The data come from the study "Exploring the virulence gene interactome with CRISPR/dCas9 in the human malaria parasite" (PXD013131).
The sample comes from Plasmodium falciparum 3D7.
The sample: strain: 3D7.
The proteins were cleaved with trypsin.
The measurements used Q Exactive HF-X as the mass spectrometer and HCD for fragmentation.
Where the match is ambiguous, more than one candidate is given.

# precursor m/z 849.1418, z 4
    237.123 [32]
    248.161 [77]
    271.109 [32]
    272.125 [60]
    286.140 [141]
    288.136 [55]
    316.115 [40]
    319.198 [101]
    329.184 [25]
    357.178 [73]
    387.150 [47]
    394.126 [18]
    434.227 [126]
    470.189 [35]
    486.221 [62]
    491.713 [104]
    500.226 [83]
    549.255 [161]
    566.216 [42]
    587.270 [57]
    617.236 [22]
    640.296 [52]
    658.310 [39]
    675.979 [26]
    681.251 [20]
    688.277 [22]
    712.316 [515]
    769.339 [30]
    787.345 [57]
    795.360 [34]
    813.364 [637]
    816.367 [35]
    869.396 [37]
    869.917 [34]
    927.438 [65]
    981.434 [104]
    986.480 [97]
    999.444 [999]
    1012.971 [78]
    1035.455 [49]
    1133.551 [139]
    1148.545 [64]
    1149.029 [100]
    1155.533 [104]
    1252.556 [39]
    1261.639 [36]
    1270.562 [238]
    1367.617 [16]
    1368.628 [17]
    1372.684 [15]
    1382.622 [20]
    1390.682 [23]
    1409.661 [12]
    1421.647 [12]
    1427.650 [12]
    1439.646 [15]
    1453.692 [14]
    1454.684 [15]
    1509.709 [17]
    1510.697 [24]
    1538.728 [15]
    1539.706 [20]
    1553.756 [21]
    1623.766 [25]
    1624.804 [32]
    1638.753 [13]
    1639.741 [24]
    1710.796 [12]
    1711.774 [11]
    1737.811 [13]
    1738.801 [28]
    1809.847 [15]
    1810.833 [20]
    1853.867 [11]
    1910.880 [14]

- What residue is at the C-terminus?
  K (lysine).

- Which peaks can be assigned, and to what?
  248.161 = y2; 272.125 = int GVD; 286.140 = b3; 288.136 = int WT; 316.115 = int DAE; 319.198 = y3; 329.184 = a4; 357.178 = b4; 394.126 = int YDD; 434.227 = y4; 486.221 = b5; 491.713 = y8-NH3(2+); 500.226 = y8(2+); 549.255 = y5; 587.270 = b6; 640.296 = b7-H2O; 658.310 = b7; 712.316 = y6; 769.339 = b8-H2O; 787.345 = b8; 795.360 = y7-H2O; 813.364 = y7; 869.917 = b16(2+); 927.438 = b17(2+); 981.434 = y8-H2O; 986.480 = b10; 999.444 = y8; 1012.971 = b19(2+); 1133.551 = b11; 1155.533 = y10; 1252.556 = y11-H2O; 1261.639 = b12; 1270.562 = y11; 1368.628 = y24(2+); 1372.684 = b13-H2O; 1390.682 = b13; 1454.684 = y26(2+); 1510.697 = y27-NH3(2+); 1553.756 = b14; 1624.804 = b15; 1853.867 = b17

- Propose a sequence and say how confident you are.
  * AVDAETAEKAFKQ[+0.9840]YANDNGVDGVWTYDDATK | fairly high, 95%

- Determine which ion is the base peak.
  It is y8 at m/z 999.444: the last 8 residues (WTYDDATK), charge 1+.

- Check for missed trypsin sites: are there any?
  2, C-terminal to K9 and K12.

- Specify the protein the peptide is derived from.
  Immunoglobulin G-binding protein G (spg, P06654, Streptococcus sp.), residues 316 to 346.